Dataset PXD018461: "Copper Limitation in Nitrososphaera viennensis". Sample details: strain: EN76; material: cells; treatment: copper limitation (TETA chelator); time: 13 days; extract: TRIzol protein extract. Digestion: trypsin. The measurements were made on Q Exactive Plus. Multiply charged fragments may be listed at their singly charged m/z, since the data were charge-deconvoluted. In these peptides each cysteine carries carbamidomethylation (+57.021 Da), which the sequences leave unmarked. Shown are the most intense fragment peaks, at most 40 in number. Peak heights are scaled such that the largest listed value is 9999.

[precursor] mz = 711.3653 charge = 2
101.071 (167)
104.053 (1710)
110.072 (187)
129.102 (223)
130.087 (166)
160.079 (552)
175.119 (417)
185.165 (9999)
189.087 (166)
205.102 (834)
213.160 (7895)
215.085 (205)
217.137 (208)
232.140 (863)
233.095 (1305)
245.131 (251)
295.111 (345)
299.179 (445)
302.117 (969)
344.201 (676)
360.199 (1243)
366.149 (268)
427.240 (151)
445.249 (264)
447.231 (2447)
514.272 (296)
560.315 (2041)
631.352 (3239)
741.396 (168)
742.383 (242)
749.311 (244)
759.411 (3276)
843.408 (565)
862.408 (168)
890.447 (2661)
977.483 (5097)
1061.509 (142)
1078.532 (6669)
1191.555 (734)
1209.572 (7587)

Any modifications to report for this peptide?
No, none to report.

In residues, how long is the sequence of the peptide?
Its length is 14 residues.

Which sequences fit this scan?
VIMTSMQALSGAGR
Confidence: 99%

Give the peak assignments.
101.071: immonium Q; 104.053: immonium M; 175.119: y1; 185.165: a2; 189.087: internal TS; 205.102: internal MT-CO; 213.160: b2; 215.085: internal MT-H2O; 217.137: internal IM-CO; 232.140: y2; 233.095: internal MT; 245.131: internal IM; 344.201: b3; 360.199: y4; 427.240: b4-H2O; 445.249: b4; 447.231: y5; 514.272: b5-H2O; 560.315: y6; 631.352: y7; 741.396: y8-H2O; 742.383: y8-NH3; 759.411: y8; 862.408: b8; 890.447: y9; 977.483: y10; 1061.509: y11-NH3; 1078.532: y11; 1191.555: y12-H2O; 1209.572: y12

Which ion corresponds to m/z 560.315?
m/z 560.315 represents y6, namely the last 6 residues (LSGAGR), charge 1+.

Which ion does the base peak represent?
m/z: 185.165 | Ion: a2 | Description: the first 2 residues (VI), charge 1+, minus CO

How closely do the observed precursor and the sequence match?
m/z calculated: 711.3656. Resulting error: -0.4 ppm.

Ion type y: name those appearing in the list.
y1, y2, y4, y5, y6, y7, y8, y9, y10, y11 and y12.